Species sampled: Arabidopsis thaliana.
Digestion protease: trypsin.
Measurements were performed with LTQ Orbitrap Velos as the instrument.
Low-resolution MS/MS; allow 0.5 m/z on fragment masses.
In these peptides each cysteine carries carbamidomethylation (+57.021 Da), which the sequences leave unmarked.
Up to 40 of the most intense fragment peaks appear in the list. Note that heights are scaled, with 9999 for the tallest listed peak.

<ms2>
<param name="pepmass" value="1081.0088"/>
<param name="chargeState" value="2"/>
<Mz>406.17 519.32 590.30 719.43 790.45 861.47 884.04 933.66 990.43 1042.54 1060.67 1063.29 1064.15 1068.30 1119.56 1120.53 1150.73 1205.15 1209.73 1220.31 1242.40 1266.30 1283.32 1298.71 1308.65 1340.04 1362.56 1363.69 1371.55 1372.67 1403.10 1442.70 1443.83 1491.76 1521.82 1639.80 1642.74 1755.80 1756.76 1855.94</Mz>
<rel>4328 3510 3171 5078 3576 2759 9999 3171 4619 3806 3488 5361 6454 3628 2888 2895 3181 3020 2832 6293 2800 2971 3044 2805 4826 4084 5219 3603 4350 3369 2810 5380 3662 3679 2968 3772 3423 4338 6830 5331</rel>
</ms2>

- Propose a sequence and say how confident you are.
  [Gln->pyro-Glu]-QALVQFENEEEAAEALVCK
Match probability: 0.99

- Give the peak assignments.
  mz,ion
884.04,y15²⁺
1442.70,b13
1362.56,y12
719.43,y6
990.43,y9
1371.55,b12
1755.80,b16
406.17,y3
1042.54,b9
1491.76,y13
1443.83,b13 isotope
1363.69,y12 isotope
790.45,y7
519.32,y4
1642.74,b15
1372.67,b12 isotope
590.30,y5
933.66,y16²⁺
1119.56,y10
861.47,y8

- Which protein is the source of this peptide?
  Polypyrimidine tract-binding protein homolog 3 (At1g43190, Q6ICX4), residues 394 to 412; number of other genes with the same peptide: 3.

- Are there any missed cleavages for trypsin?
  Missed sites: 0.